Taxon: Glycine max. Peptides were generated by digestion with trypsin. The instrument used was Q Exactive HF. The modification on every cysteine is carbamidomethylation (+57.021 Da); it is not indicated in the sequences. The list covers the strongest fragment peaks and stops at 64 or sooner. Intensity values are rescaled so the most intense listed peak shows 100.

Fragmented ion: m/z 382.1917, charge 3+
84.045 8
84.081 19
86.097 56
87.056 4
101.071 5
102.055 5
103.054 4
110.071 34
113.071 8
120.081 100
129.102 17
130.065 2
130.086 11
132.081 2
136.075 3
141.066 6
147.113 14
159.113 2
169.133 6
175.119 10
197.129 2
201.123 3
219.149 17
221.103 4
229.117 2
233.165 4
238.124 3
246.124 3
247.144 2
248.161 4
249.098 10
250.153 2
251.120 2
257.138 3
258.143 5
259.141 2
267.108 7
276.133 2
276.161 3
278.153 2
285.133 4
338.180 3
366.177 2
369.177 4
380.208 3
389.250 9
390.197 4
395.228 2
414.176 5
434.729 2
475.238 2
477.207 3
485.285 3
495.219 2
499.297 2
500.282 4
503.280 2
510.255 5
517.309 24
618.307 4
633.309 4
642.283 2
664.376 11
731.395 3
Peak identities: y1 +K 147.11; y3 +NE 390.20; y4 +I 503.28; y5 +D 618.31; y6 +I 731.40; y7 2+ +H 434.73; b3 +FEH 414.18; b5 +ID 642.28; y1-H2O 129.10; y1-NH3 130.09; y2-H2O 258.14; internal ID-CO 201.12; internal ID 229.12; internal EH-H2O 249.10; internal EH 267.11; internal HID 366.18; internal EHID 495.22; Imm-E-H2O 84.05; Imm-K-NH3 84.08; Imm-L/I 86.10; Imm-N 87.06; Imm-E 102.06; Imm-H 110.07; Imm-F 120.08
Rank 1: FEHIDINEK - confident
Monoisotopic mass: 1143.5560 Da
Precursor mass error: -2.4 ppm
Share of listed intensity explained: 63%
Cleavages seen: 6 of 8
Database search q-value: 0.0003
Precursor neutral mass: 1143.553 Da